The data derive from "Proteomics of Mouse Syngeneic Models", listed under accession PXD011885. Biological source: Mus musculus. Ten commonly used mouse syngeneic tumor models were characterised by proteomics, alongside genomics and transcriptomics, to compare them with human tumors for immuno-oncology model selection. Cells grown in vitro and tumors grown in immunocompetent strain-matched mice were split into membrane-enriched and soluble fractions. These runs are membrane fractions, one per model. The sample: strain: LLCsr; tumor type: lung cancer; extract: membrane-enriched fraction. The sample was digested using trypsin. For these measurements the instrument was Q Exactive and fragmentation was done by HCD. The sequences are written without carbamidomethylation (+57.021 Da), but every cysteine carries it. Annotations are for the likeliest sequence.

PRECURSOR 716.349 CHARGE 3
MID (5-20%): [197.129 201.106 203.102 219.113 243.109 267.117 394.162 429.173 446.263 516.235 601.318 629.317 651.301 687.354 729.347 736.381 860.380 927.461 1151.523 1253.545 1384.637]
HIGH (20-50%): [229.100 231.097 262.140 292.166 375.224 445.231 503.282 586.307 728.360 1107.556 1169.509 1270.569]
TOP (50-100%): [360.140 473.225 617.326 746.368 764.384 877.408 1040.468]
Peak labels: 262.14 y2 | 375.22 y3 | 446.26 y4 | 503.28 y5 | 617.33 y6 | 746.37 y7 | 877.41 y8 | 1040.47 y9 | 1169.51 y10 | 1270.57 y11 | 292.17 b2 | 651.30 b5 | 764.38 b6 | 1107.56 b9 | 728.36 y7-H2O | 729.35 y7-NH3 | 860.38 y8-NH3 | 1253.55 y11-NH3 | 1384.64 b11-NH3 | 201.11 int(PM-CO) | 203.10 int(TE-CO) | 229.10 int(PM) | 231.10 int(TE) | 243.11 int(NGA) | 360.14 int(PMM) | 394.16 int(TEY) | 473.23 int(PMMI) | 586.31 int(PMMII) | 687.35 int(PMMIIT)
Candidate: YKPMMIITEYMENGALDK
Posterior probability: 99%
Elemental formula: C95H151N21O29S3
Calculated monoisotopic mass: 2146.0149 Da
Explained intensity: 89%
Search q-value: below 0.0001
Measured neutral mass: 2146.025 Da
Residues the ladder does not order: Y1-K2, P3-M5, D17-K18